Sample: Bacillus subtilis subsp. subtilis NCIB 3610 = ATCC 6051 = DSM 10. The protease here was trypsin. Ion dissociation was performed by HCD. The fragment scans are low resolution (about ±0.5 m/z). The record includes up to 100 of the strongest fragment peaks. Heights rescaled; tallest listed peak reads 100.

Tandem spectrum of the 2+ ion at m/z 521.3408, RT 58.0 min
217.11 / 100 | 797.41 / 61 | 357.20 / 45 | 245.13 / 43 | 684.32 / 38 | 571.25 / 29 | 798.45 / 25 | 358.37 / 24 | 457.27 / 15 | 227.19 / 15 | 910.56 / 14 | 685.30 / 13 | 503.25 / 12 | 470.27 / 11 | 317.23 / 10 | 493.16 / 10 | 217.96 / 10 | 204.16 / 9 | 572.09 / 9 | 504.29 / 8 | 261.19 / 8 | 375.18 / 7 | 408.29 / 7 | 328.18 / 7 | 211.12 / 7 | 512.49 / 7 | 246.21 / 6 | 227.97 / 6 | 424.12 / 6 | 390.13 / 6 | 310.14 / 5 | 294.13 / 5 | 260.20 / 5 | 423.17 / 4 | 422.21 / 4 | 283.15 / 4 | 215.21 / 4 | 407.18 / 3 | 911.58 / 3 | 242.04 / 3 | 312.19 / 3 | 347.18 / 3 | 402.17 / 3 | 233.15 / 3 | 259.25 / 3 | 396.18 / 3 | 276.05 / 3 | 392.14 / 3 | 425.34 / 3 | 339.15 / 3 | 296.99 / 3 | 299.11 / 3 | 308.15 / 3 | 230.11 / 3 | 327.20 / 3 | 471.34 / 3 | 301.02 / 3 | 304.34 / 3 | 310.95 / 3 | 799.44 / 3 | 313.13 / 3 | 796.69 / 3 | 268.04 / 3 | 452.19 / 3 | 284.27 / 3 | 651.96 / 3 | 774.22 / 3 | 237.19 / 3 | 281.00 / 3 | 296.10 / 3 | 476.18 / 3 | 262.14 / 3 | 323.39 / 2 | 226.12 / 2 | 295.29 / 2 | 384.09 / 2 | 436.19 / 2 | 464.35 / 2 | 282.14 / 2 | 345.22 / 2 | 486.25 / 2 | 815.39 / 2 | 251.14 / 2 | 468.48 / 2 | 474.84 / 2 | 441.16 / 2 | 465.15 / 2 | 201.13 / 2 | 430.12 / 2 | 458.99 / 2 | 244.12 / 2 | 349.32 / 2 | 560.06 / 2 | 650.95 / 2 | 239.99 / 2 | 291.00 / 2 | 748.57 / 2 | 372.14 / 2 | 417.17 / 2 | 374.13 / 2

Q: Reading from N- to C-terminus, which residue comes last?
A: K, that is, lysine.

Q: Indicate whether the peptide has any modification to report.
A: No.

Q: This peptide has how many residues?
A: Residues: 9.

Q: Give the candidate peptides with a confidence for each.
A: MLLITLPIK
Certainty: 99%

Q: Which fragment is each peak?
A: [(217.11, "a2"), (797.41, "y7"), (357.20, "y3"), (245.13, "b2"), (684.32, "y6"), (571.25, "y5"), (798.45, "y7 iso1"), (910.56, "y8"), (470.27, "y4"), (572.09, "y5 iso1"), (260.20, "y2"), (911.58, "y8 iso1"), (339.15, "y3-H2O")]

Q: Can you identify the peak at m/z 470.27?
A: What appears at m/z 470.27 is y4, namely the last 4 residues (LPIK), charge 1+.

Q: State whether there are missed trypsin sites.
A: Missed sites: 0.

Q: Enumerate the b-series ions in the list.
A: b2.

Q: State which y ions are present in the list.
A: y2, y3, y4, y5, y6, y7 and y8.